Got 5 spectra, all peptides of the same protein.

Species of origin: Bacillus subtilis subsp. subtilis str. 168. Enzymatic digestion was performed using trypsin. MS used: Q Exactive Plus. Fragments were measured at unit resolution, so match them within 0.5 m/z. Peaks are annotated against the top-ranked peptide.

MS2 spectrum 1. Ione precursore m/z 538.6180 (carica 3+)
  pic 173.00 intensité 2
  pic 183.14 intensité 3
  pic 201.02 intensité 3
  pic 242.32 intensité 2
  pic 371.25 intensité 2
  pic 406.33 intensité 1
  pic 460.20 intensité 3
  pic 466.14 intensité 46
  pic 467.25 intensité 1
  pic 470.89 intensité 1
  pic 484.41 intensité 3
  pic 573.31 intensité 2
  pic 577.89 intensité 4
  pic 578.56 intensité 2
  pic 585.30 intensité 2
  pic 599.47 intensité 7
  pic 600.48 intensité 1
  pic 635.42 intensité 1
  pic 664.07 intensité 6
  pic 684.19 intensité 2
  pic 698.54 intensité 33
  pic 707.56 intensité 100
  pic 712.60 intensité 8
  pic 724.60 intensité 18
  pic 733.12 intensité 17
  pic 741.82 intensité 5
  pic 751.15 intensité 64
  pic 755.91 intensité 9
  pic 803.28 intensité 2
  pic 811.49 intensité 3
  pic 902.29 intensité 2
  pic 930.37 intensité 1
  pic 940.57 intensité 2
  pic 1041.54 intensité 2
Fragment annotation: y4+ = 484.41, y5+ +D = 599.47, y6+ +I = 712.60, y7+ +V = 811.49, y8+ +E = 940.57, y9+ +T = 1041.54, y10++ +L = 577.89, y12++ +GD = 664.07, y13++ +S = 707.56, y14++ +S = 751.15, b2+ +IS = 201.02, b5+ +SGD = 460.20, y13-H2O++ = 698.54, y14-H2O++ = 741.82, b2-H2O+ = 183.14, y13-H2O+++ or y4-H2O+ = 466.14, y5+ isotope = 600.48
Likeliest peptide: ISSGDLTEVIDIHSK
Reliability: 0.99
Other possibilities: none in contention

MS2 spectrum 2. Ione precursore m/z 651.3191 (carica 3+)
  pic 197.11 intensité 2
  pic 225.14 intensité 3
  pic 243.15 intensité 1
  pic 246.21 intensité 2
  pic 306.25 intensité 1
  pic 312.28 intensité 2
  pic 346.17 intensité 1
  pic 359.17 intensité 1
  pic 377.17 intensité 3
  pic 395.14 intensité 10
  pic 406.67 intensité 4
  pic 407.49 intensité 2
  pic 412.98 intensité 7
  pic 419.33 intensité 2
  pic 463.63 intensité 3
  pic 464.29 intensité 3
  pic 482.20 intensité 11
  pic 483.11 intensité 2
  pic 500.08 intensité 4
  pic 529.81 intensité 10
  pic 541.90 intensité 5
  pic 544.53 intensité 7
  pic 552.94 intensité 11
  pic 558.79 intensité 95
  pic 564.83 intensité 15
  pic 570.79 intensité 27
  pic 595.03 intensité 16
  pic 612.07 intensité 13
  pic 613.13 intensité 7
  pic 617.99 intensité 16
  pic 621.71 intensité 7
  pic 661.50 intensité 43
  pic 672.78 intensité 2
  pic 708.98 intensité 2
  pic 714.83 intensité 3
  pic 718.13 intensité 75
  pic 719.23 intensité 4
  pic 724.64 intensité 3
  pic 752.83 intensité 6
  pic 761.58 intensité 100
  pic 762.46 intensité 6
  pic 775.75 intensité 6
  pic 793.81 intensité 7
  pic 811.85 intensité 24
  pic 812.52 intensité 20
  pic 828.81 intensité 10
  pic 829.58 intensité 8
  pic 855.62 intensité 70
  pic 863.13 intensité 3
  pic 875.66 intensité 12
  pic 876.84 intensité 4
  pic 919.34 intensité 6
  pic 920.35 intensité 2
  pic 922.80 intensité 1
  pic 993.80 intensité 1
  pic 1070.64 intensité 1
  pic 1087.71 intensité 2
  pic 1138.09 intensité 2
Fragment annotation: y2+ +VK = 246.21, y7+ = 812.52, y9++ +FQ = 544.53, y10++ +M[+15.9949] = 617.99, y11++ +S = 661.50, y12++ +L = 718.13, y13++ +S = 761.58, y14++ +T = 811.85, y15++ +S = 855.62, b2+ +EI = 243.15, y15-H2O+++ = 564.83, b2-H2O+ = 225.14, b3-H2O+ = 312.28, b10++ or y15+++ = 570.79
Likeliest peptide: EISTSLSM[+15.9949]FQSVNHEVK
Reliability: 0.99
Other possibilities: none in contention

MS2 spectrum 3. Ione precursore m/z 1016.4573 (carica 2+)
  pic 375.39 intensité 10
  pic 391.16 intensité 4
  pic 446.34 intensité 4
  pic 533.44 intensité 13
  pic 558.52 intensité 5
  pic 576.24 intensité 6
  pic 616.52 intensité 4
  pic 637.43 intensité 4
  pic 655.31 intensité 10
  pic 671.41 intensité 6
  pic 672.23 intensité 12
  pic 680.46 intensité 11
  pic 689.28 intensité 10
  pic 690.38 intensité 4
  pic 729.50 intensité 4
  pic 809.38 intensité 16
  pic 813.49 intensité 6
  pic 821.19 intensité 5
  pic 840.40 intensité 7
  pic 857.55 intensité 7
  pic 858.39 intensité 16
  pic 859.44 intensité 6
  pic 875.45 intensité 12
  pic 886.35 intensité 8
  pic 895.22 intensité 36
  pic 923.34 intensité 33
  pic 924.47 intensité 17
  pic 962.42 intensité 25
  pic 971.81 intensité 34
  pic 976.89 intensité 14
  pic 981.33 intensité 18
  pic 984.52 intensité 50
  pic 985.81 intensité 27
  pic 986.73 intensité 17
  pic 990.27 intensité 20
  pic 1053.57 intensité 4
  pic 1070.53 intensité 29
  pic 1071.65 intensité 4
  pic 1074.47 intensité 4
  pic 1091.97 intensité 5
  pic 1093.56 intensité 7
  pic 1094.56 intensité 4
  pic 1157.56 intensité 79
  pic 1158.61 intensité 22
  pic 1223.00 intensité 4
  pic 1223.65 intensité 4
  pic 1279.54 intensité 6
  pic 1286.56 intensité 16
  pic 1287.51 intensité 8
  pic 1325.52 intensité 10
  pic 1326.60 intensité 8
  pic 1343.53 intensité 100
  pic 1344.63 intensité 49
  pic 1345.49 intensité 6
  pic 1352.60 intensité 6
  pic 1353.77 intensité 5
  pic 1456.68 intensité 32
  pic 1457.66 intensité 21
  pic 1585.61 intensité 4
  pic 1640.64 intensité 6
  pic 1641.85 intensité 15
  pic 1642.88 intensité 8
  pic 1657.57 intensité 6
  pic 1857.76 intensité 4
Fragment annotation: y3+ +SLR = 375.39, y4+ +A = 446.34, y5+ +S = 533.44, y6+ +M[+15.9949] = 680.46, y7+ +E = 809.38, y8+ +N = 923.34, y9+ +F = 1070.53, y10+ +S = 1157.56, y11+ +E = 1286.56, y12+ +G = 1343.53, y13+ +L = 1456.68, y15+ +GQ = 1641.85, y16++ +F = 895.22, b3+ +NEF = 391.16, b5+ +GQ = 576.24, b6+ +L = 689.28, b8+ +GE = 875.45, b9+ +S = 962.42, b11+ +FN = 1223.65, b12+ +E = 1352.60, b15+ +M[+15.9949]SA = 1657.57, b17+ +SL = 1857.76, y9-NH3+ = 1053.57, y12-H2O+ = 1325.52, b6-H2O+ = 671.41, b8-NH3+ = 858.39, b15-NH3+ = 1640.64, b6-NH3+ or y12++ = 672.23, b6+ isotope = 690.38, b8-NH3+ isotope = 859.44, y8+ isotope = 924.47, y9+ isotope = 1071.65, y10+ isotope = 1158.61, y11+ isotope = 1287.51, y12+ isotope = 1344.63, b12+ isotope = 1353.77, y13+ isotope = 1457.66, y15+ isotope = 1642.88
Likeliest peptide: NEFGQLGESFNEM[+15.9949]SASLR
Reliability: 0.99
Other possibilities: none in contention

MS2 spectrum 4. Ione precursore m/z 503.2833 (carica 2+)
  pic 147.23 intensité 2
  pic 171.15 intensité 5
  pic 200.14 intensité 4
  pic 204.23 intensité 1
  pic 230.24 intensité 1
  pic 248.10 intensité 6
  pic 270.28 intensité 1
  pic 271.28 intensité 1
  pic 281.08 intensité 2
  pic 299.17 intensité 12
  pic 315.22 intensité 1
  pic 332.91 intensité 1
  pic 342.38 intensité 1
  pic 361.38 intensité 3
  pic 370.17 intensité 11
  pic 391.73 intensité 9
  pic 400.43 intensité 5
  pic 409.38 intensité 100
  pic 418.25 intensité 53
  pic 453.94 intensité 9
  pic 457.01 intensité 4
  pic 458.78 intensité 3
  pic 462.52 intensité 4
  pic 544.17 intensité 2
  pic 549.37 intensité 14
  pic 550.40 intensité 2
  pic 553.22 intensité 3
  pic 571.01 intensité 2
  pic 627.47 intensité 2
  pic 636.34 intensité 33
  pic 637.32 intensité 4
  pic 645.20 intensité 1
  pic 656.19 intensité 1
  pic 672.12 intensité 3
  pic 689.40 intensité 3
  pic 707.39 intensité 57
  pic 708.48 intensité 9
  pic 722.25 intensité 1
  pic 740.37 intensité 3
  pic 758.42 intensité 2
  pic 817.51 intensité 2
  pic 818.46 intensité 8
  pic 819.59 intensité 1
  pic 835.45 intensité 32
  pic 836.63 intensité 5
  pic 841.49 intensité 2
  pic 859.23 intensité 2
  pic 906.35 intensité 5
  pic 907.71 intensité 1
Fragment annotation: y2+ +TK = 248.10, y3+ +I = 361.38, y5+ +ST = 549.37, y6+ +S = 636.34, y7+ +A = 707.39, y8+ +Q = 835.45, y8++ = 418.25, y9+ +A = 906.35, y9++ = 453.94, b2+ +VA = 171.15, b3+ +Q = 299.17, b4+ +A = 370.17, b8+ = 758.42, y7-H2O+ = 689.40, y8-H2O+ = 817.51, y8-NH3+ = 818.46, y8-H2O++ = 409.38, b3-H2O+ = 281.08, b8-H2O+ = 740.37, y5+ isotope = 550.40, y6+ isotope = 637.32, y7+ isotope = 708.48, y8-NH3+ isotope = 819.59, y8+ isotope = 836.63
Likeliest peptide: VAQASSTITK
Reliability: 0.99
Other possibilities: none in contention

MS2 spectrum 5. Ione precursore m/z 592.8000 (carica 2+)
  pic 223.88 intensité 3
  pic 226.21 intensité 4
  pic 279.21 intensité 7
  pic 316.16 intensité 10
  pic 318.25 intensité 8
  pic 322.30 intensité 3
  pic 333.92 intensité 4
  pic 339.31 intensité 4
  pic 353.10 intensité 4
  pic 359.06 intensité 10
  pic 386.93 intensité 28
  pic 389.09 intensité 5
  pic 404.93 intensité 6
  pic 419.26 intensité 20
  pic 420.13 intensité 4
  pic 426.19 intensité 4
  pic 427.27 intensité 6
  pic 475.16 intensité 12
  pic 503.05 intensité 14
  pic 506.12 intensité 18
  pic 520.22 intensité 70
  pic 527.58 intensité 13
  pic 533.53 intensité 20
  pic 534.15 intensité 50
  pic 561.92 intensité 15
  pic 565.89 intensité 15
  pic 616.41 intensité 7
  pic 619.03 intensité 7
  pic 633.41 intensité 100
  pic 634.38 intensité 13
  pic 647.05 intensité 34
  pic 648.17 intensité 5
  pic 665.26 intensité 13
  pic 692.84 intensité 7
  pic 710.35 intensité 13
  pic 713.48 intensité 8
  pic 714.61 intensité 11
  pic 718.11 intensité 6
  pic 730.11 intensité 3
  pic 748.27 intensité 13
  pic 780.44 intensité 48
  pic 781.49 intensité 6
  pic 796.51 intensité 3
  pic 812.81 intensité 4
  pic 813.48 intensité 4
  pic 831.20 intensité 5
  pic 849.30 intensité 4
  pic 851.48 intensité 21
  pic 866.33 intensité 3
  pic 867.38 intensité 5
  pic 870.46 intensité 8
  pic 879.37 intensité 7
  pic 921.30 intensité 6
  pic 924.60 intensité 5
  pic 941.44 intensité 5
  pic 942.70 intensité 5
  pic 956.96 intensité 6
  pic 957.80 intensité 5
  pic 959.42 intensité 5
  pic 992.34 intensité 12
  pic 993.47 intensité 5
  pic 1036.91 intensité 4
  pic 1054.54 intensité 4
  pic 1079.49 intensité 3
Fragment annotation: y3+ +GNK = 318.25, y4+ +T = 419.26, y5+ +T = 520.22, y6+ +I = 633.41, y7+ +F = 780.44, y8+ +A = 851.48, b6+ = 665.26, b8+ +TT = 867.38, b9+ +G = 924.60, y6-NH3+ = 616.41, b3-H2O+ = 316.16, b5-H2O+ = 534.15, y4+ isotope = 420.13, y6+ isotope = 634.38, y7+ isotope = 781.49
Likeliest peptide: EGFAFITTGNK
Reliability: 0.99
Other possibilities: none in contention

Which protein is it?
Methyl-accepting chemotaxis protein TlpB (tlpB, P39217).

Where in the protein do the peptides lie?
EGFAFITTGNK (200-210), ISSGDLTEVIDIHSK (319-333), NEFGQLGESFNEMSASLR (334-351), VAQASSTITK (420-429), EISTSLSMFQSVNHEVK (542-558).

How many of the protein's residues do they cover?
Coverage: 71 of 662 residues, 11%.